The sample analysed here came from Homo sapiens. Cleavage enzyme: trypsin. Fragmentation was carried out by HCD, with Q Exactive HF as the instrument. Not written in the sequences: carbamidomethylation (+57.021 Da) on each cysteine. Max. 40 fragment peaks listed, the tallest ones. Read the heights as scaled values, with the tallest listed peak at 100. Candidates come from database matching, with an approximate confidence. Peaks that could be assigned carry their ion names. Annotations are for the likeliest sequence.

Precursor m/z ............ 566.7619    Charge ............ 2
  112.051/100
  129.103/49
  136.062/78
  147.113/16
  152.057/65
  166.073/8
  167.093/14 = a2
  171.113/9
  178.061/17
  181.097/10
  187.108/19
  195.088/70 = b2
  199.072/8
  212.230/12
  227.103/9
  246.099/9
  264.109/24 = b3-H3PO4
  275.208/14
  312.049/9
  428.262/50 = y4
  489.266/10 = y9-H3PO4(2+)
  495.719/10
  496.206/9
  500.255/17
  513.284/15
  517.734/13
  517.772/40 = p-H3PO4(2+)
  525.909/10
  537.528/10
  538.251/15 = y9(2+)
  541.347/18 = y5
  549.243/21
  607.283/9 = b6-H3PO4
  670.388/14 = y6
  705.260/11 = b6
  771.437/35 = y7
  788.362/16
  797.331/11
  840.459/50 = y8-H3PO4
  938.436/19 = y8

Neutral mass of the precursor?
Taking the proton mass 1.00728 off the m/z and then multiplying by 2 gives 1131.509 Da.

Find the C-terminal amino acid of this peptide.
Arginine, written R.

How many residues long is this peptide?
10 residues long.

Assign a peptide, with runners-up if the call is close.
GHS[Phospho]TEIPVGR, probability 0.99

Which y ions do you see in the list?
y4, y5, y6, y7, y8 and y9.

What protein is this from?
Voltage-dependent N-type calcium channel subunit alpha-1B (CACNA1B, Q00975), residues 1958 to 1967.

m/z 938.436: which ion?
The ion at m/z 938.436 is y8, corresponding to the last 8 residues (STEIPVGR), charge 1+.